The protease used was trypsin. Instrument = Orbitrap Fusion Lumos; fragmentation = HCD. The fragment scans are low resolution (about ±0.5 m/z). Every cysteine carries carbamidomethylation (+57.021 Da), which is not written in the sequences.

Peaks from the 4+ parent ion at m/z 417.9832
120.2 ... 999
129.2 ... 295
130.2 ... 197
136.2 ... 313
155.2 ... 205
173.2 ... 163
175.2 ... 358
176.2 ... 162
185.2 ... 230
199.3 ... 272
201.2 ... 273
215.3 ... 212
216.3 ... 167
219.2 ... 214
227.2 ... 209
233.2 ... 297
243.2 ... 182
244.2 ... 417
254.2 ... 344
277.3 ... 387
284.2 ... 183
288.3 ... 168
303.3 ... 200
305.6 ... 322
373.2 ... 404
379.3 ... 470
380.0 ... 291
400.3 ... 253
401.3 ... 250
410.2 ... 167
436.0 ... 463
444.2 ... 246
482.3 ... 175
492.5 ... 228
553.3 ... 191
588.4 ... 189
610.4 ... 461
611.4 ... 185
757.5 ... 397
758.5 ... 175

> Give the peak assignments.
  303.3 y2 +RK
  553.3 y4 +HL
  277.3 y4++
  610.4 y5 +G
  305.6 y5++
  757.5 y6 +F
  379.3 y6++
  436.0 y7++ +L
  492.5 y8++ +L
  244.2 b2 +NE
  373.2 b3 +E
  444.2 b4 +A
  400.3 b7++ +LEL
  227.2 b2-NH3
  120.2 immonium F
  611.4 y5 isotope
  758.5 y6 isotope

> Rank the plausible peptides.
NEEALELLFGHLRK
Match probability: 99%

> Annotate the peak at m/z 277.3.
The identity of the m/z 277.3 peak is y4++: the last 4 residues (HLRK), charge 2+.

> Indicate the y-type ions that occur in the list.
y2, y4, y5, y6, y7 and y8.

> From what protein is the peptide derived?
Chaperedoxin (cnoX, P77395), residues 232 to 245.

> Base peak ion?
m/z 120.2 is assigned as immonium F, that is, the immonium ion of phenylalanine.